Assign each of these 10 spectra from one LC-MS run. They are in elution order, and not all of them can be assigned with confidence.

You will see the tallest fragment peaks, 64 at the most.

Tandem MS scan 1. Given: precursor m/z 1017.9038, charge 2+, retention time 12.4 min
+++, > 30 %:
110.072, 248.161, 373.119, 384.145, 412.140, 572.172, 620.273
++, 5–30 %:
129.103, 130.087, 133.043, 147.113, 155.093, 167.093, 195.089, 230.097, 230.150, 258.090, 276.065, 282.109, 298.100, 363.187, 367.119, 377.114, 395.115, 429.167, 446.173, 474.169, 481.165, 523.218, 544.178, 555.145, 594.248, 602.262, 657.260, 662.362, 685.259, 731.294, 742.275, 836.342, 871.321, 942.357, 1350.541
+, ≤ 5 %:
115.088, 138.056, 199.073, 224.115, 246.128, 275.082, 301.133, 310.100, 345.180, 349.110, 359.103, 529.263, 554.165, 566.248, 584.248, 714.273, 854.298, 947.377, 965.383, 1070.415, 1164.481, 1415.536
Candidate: C[Carbamidomethyl]GGHC[Carbamidomethyl]IGEAQESEPC[Carbamidomethyl]DTK
ID confidence: high, 99%
Intensity explained: 80%
Bond coverage: 14 of 17
Order taken from the database: C1-G3, S12-E13
Fragment assignments: 147.113 (y1+); 248.161 (y2+); 363.187 (y3+); 523.218 (y4+); 620.273 (y5+); 836.342 (y7+); 965.383 (y8+); 1164.481 (y10+); 1350.541 (y12+); 275.082 (b3+); 412.140 (b4+); 572.172 (b5+); 685.259 (b6+); 742.275 (b7+); 871.321 (b8+); 942.357 (b9+); 1070.415 (b10+); 1415.536 (b13+); 129.103 (y1-H2O+); 130.087 (y1-NH3+); 230.150 (y2-H2O+); 345.180 (y3-H2O+); 602.262 (y5-H2O+); 947.377 (y8-H2O+); 554.165 (b5-H2O+); 133.043 (a1+); 384.145 (a4+); 544.178 (a5+); 657.260 (a6+); 167.093 (int GH-CO); 195.089 (int GH); 230.097 (int PC[Carbamidomethyl]-CO); 258.090 (int PC[Carbamidomethyl]); 276.065 (int C[Carbamidomethyl]D); 359.103 (int C[Carbamidomethyl]DT-H2O); 373.119 (int PC[Carbamidomethyl]D); 377.114 (int C[Carbamidomethyl]DT); 474.169 (int SEPC[Carbamidomethyl]); 110.072 (imm H)

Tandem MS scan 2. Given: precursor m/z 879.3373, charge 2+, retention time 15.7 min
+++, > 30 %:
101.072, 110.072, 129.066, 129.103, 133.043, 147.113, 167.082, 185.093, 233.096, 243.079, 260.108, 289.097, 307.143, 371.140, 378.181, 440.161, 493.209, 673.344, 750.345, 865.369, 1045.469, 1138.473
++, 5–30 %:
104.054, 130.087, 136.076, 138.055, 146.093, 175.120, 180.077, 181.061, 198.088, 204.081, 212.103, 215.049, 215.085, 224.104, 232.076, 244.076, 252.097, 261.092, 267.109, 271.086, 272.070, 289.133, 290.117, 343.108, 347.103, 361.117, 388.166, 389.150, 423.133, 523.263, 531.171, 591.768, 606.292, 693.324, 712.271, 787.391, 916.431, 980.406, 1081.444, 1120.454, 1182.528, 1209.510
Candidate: EMQC[Carbamidomethyl]AGTDDGSIDAC[Carbamidomethyl]K
ID confidence: fairly high, 90%
Intensity explained: 62%
Bond coverage: 14 of 15
Order taken from the database: E1-M2
Fragment assignments: 147.113 (y1+); 307.143 (y2+); 378.181 (y3+); 493.209 (y4+); 606.292 (y5+); 693.324 (y6+); 750.345 (y7+); 865.369 (y8+); 980.406 (y9+); 1081.444 (y10+); 1138.473 (y11+); 1209.510 (y12+); 261.092 (b2+); 389.150 (b3+); 129.103 (y1-H2O+); 130.087 (y1-NH3+); 289.133 (y2-H2O+); 290.117 (y2-NH3+); 1120.454 (y11-H2O+); 243.079 (b2-H2O+); 371.140 (b3-H2O+); 531.171 (b4-H2O+); 233.096 (a2+); 129.066 (int AG); 204.081 (int C[Carbamidomethyl]A-CO); 232.076 (int C[Carbamidomethyl]A); 260.108 (int MQ); 289.097 (int QC[Carbamidomethyl]); 347.103 (int DAC[Carbamidomethyl]); 101.072 (imm Q); 104.054 (imm M); 133.043 (imm C(cam))
Probably co-isolated: GDLC[Carbamidomethyl]EHEENPC[Carbamidomethyl]QLR/2 at m/z 878.87, with 175.120 (y1+); 673.344 (y5+); 712.271 (b6+); 787.391 (y6+); 916.431 (y7+); 1045.469 (y8+); 1182.528 (y9+)

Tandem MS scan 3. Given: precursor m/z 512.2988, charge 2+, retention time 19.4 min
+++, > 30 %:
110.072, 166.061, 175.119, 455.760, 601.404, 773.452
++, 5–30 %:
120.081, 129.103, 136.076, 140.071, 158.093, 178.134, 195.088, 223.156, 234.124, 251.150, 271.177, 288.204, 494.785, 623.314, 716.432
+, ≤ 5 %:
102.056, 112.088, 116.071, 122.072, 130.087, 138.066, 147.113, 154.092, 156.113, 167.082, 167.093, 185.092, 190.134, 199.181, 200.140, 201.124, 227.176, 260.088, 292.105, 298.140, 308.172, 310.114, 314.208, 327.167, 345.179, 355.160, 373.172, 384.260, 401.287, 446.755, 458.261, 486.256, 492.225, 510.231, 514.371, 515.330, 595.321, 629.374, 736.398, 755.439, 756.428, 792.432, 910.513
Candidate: IHGDSLLLR
ID confidence: high, 99%
Intensity explained: 70%
Bond coverage: 8 of 8
Order taken from the database: none
Fragment assignments: 175.119 (y1+); 288.204 (y2+); 401.287 (y3+); 514.371 (y4+); 601.404 (y5+); 716.432 (y6+); 773.452 (y7+); 910.513 (y8+); 455.760 (y8++); 251.150 (b2+); 308.172 (b3+); 510.231 (b5+); 623.314 (b6+); 736.398 (b7+); 158.093 (y1-NH3+); 271.177 (y2-NH3+); 384.260 (y3-NH3+); 755.439 (y7-H2O+); 756.428 (y7-NH3+); 446.755 (y8-H2O++); 492.225 (b5-H2O+); 223.156 (a2+); 595.321 (a6+); 167.093 (int HG-CO); 195.088 (int HG); 199.181 (int LL-CO); 201.124 (int SL); 227.176 (int LL); 260.088 (int GDS); 310.114 (int HGD); 314.208 (int SLL); 373.172 (int GDSL); 110.072 (imm H); 112.088 (imm R-NH3)

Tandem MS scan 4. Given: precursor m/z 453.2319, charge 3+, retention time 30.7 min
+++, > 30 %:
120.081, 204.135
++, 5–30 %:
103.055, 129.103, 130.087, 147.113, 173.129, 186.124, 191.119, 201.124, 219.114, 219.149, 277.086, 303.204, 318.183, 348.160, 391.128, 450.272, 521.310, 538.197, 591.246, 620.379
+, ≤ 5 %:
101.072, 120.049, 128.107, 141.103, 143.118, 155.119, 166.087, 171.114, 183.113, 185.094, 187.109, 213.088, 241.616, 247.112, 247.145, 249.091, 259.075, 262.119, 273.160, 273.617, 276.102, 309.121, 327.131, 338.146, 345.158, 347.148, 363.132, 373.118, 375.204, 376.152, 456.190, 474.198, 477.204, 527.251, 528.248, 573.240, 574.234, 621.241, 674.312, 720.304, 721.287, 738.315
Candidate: TVM[Oxidation]ENFVAFVGK
ID confidence: high, 99%
Intensity explained: 90%
Bond coverage: 10 of 11
Order taken from the database: T1-V2
Fragment assignments: 147.113 (y1+); 204.135 (y2+); 303.204 (y3+); 450.272 (y4+); 521.310 (y5+); 620.379 (y6+); 201.124 (b2+); 348.160 (b3+); 477.204 (b4+); 591.246 (b5+); 738.315 (b6+); 129.103 (y1-H2O+); 130.087 (y1-NH3+); 186.124 (y2-H2O+); 187.109 (y2-NH3+); 183.113 (b2-H2O+); 527.251 (b5-CH4SO+); 573.240 (b5-H2O+); 674.312 (b6-CH4SO+); 720.304 (b6-H2O+); 721.287 (b6-NH3+); 173.129 (a2+); 143.118 (int VA-CO); 171.114 (int VA); 191.119 (int AF-CO); 219.114 (int AF); 219.149 (int FV-CO); 247.112 (int VM[Oxidation]); 247.145 (int FV); 249.091 (int M[Oxidation]E-CO); 259.075 (int M[Oxidation]E-H2O); 262.119 (int NF); 277.086 (int M[Oxidation]E); 318.183 (int FVA); 373.118 (int M[Oxidation]EN-H2O); 375.204 (int AFVG); 376.152 (int VM[Oxidation]E); 391.128 (int M[Oxidation]EN); 538.197 (int M[Oxidation]ENF); 120.081 (imm F)

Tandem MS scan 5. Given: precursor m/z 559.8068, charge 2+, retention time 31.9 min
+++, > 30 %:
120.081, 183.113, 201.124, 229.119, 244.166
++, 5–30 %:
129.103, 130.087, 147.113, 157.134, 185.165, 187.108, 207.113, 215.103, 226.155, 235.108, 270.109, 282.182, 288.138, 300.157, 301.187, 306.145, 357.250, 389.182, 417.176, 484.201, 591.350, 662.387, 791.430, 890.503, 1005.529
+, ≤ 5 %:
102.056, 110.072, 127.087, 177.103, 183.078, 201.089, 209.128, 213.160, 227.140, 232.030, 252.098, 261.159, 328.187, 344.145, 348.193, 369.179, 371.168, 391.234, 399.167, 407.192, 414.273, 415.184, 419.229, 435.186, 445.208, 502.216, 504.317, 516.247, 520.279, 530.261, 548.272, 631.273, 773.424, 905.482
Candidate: LDVEASFLPK
ID confidence: high, 99%
Intensity explained: 73%
Bond coverage: 9 of 9
Order taken from the database: none
Fragment assignments: 147.113 (y1+); 244.166 (y2+); 357.250 (y3+); 504.317 (y4+); 591.350 (y5+); 662.387 (y6+); 791.430 (y7+); 890.503 (y8+); 1005.529 (y9+); 229.119 (b2+); 328.187 (b3+); 129.103 (y1-H2O+); 130.087 (y1-NH3+); 226.155 (y2-H2O+); 227.140 (y2-NH3+); 773.424 (y7-H2O+); 201.124 (a2+); 183.078 (int EA-H2O); 187.108 (int DV-CO); 201.089 (int EA); 207.113 (int SF-CO); 215.103 (int DV); 235.108 (int SF); 261.159 (int FL); 300.157 (int VEA); 306.145 (int ASF); 344.145 (int DVE); 348.193 (int SFL); 415.184 (int DVEA); 419.229 (int ASFL); 435.186 (int EASF); 102.056 (imm E); 120.081 (imm F)

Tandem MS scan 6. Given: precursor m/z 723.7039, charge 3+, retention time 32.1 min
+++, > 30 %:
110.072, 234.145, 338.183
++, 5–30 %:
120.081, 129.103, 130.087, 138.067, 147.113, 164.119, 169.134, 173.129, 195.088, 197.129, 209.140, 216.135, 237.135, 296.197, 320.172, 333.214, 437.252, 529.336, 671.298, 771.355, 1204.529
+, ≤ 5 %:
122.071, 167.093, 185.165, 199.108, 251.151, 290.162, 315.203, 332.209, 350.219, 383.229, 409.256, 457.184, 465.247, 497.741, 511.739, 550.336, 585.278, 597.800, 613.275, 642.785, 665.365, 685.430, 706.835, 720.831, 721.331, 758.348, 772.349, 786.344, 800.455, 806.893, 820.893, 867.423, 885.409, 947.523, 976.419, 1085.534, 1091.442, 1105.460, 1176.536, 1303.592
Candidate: SLHVLDTFDGHFDGVPVVSK
ID confidence: high, 99%
Intensity explained: 83%
Bond coverage: 13 of 19
Order taken from the database: S1-H3, T7-G10, P16-V17
Fragment assignments: 147.113 (y1+); 234.145 (y2+); 333.214 (y3+); 529.336 (y5+); 685.430 (y7+); 800.455 (y8+); 947.523 (y9+); 338.183 (b3+); 437.252 (b4+); 550.336 (b5+); 665.365 (b6+); 1085.534 (b10+); 771.355 (b14++); 820.893 (b15++); 129.103 (y1-H2O+); 130.087 (y1-NH3+); 216.135 (y2-H2O+); 315.203 (y3-H2O+); 320.172 (b3-H2O+); 173.129 (a2+); 409.256 (a4+); 167.093 (int GH-CO); 169.134 (int VP-CO); 195.088 (int GH); 197.129 (int VP); 209.140 (int HV-CO); 237.135 (int HV); 251.151 (int LH); 296.197 (int VPV); 350.219 (int LHV); 383.229 (int PVVS); 457.184 (int FDGH); 465.247 (int HVLD); 110.072 (imm H); 120.081 (imm F)

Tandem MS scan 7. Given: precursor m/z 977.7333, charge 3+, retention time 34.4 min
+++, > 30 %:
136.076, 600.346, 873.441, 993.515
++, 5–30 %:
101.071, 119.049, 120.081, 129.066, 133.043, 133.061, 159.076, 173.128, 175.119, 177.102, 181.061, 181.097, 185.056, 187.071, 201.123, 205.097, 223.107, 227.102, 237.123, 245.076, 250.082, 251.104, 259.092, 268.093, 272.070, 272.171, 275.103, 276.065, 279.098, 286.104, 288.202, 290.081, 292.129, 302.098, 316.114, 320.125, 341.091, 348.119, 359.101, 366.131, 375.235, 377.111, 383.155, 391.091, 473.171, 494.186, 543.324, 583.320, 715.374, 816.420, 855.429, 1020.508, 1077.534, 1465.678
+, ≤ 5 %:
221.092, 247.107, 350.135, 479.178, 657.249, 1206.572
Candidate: DSYQYGEEVTYDC[Carbamidomethyl]DEGFGTDGPASIR
ID confidence: high, 99%
Intensity explained: 72%
Bond coverage: 14 of 25
Order taken from the database: D1-Y3, G6-D14, P22-A23
Fragment assignments: 175.119 (y1+); 288.202 (y2+); 375.235 (y3+); 543.324 (y5+); 600.346 (y6+); 715.374 (y7+); 816.420 (y8+); 873.441 (y9+); 1020.508 (y10+); 1077.534 (y11+); 1206.572 (y12+); 366.131 (b3+); 494.186 (b4+); 657.249 (b5+); 583.320 (y6-NH3+); 855.429 (y9-H2O+); 185.056 (b2-H2O+); 348.119 (b3-H2O+); 159.076 (int GT); 173.128 (int VT-CO); 177.102 (int GF-CO); 187.071 (int GE); 201.123 (int VT); 205.097 (int GF); 221.092 (int YG); 223.107 (int SY-CO); 245.076 (int DE); 251.104 (int SY); 259.092 (int EE); 276.065 (int DC[Carbamidomethyl]); 279.098 (int YD); 292.129 (int YQ); 302.098 (int DEG); 316.114 (int GEE); 350.135 (int YGE); 391.091 (int DC[Carbamidomethyl]D); 479.178 (int YGEE); 101.071 (imm Q); 120.081 (imm F); 133.043 (imm C(cam)); 136.076 (imm Y)

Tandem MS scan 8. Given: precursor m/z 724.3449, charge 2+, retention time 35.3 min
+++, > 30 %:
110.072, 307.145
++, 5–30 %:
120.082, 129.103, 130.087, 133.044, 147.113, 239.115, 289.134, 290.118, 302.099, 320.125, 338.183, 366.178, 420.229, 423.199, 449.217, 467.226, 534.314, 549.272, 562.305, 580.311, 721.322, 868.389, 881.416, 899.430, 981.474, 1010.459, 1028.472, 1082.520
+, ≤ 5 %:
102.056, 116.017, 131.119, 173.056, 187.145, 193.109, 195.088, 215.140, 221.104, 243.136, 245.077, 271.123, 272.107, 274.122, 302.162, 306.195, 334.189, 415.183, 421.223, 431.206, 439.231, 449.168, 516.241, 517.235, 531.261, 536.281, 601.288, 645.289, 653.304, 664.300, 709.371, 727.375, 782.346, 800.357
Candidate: QGQDLNKDEC[Carbamidomethyl]LK
ID confidence: medium, 80%
Alternative assignments: QGQDLNKDELC[Carbamidomethyl]K - very low, 10%
These differ by one swap of neighbours.
Fragment assignments (top candidate): 147.113 (y1+); 420.229 (y3+); 549.272 (y4+); 664.300 (y5+); 899.430 (b8+); 1028.472 (b9+); 129.103 (y1-H2O+); 130.087 (y1-NH3+); 531.261 (y4-H2O+); 881.416 (b8-H2O+); 1010.459 (b9-H2O+); 102.056 (imm E); 133.044 (imm C(cam))

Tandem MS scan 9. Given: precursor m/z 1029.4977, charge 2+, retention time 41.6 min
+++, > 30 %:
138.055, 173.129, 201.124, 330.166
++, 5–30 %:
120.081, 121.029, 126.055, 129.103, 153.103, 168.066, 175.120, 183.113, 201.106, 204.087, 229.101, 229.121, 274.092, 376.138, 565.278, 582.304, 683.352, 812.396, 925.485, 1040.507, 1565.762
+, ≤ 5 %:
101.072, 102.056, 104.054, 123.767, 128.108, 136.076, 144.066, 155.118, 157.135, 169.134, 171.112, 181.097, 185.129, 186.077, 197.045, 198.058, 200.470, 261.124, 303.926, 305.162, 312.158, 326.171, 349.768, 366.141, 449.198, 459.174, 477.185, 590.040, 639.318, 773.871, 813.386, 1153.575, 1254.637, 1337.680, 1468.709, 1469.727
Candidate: TVEVPMM[Oxidation]TLDLETPYFR
ID confidence: fairly high, 90%
Alternative assignments: TVEVPM[Oxidation]MTLDLETPYFR - very low, 10%
Too few site-determining ions to place the modification firmly.
Intensity explained: 70%
Bond coverage: 9 of 16
Order taken from the database: T1-V2, V4-M7, T8-L9, P14-F16
Fragment assignments (top candidate): 175.120 (y1+); 582.304 (y4+); 683.352 (y5+); 812.396 (y6+); 925.485 (y7+); 1040.507 (y8+); 1254.637 (y10+); 201.124 (b2+); 330.166 (b3+); 305.162 (y2-NH3+); 565.278 (y4-NH3+); 1337.680 (y11-CH4SO+); 1468.709 (y12-CH4SO+); 1565.762 (y13-CH4SO+); 183.113 (b2-H2O+); 312.158 (b3-H2O+); 639.318 (b6-H2O+); 173.129 (a2+); 201.106 (int PM-CO); 229.101 (int PM); 229.121 (int VE); 261.124 (int PY); 326.171 (int EVP); 376.138 (int PMM[Oxidation]); 477.185 (int PMM[Oxidation]T); 102.056 (imm E); 104.054 (imm M); 120.081 (imm F); 136.076 (imm Y)

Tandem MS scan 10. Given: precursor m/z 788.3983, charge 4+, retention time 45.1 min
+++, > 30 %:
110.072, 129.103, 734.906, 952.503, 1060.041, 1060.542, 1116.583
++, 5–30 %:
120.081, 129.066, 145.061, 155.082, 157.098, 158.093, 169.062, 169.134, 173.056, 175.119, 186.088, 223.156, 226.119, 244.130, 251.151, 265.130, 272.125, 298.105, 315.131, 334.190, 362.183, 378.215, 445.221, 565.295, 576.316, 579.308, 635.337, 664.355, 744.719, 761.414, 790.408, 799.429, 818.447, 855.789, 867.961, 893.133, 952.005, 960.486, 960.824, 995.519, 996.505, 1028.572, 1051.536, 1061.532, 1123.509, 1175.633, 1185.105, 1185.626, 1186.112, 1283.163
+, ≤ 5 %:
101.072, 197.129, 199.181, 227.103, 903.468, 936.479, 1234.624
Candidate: DGVGQEPVHLESPAHEHRFPLGPVTSTTR
ID confidence: high, 99%
Intensity explained: 81%
Bond coverage: 20 of 28
Order taken from the database: D1-G2, G4-E6, H17-R18, P20-L21, T25-T28
Fragment assignments: 175.119 (y1+); 565.295 (y5+); 664.355 (y6+); 761.414 (y7+); 818.447 (y8+); 1028.572 (y10+); 1175.633 (y11+); 734.906 (y13++); 799.429 (y14++); 867.961 (y15++); 903.468 (y16++); 952.005 (y17++); 995.519 (y18++); 1060.041 (y19++); 1116.583 (y20++); 744.719 (y20+++); 1185.105 (y21++); 790.408 (y21+++); 1234.624 (y22++); 1283.163 (y23++); 855.789 (y23+++); 960.486 (y26+++); 173.056 (b2+); 272.125 (b3+); 158.093 (y1-NH3+); 1051.536 (y19-NH3++); 145.061 (a2+); 244.130 (a3+); 129.103 (int GV-CO); 155.082 (int GP); 157.098 (int GV); 169.134 (int PV-CO); 186.088 (int GQ); 197.129 (int PV); 223.156 (int HL-CO); 227.103 (int EP); 251.151 (int HL); 315.131 (int GQE); 334.190 (int PVH); 576.316 (int PVHLE); 101.072 (imm Q); 110.072 (imm H); 120.081 (imm F); 952.503 (y17++ isotope); 960.824 (y26+++ isotope); 1060.542 (y19++ isotope)

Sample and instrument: Digestion enzyme: trypsin. The spectra come from Q Exactive, and fragmentation was by HCD.